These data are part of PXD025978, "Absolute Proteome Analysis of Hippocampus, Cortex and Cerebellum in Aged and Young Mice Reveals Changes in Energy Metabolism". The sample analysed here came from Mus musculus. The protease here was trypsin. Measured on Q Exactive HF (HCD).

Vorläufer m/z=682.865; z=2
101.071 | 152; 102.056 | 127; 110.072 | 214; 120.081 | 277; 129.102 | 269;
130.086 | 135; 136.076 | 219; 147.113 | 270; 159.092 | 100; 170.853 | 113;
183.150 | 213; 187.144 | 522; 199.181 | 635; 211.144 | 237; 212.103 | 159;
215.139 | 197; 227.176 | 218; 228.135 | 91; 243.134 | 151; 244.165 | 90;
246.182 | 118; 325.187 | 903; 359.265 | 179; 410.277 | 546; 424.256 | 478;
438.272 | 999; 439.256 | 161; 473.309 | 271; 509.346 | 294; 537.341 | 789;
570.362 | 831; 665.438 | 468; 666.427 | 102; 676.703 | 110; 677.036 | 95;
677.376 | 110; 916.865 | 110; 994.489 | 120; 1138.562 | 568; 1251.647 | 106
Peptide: ILGSCTSLMQAIK (prob. 0.90)
Share of listed intensity explained: 20% | Bonds covered: 3 of 12 | Observed mass: 1363.715 Da | Order not fixed by the main ion series: G3-I12
Annotation:
m/z 101.07: imm(Q)
m/z 129.10: y1-H2O
m/z 130.09: y1-NH3
m/z 147.11: y1
m/z 199.18: a2
m/z 227.18: b2
m/z 1138.56: y11
m/z 1251.65: y12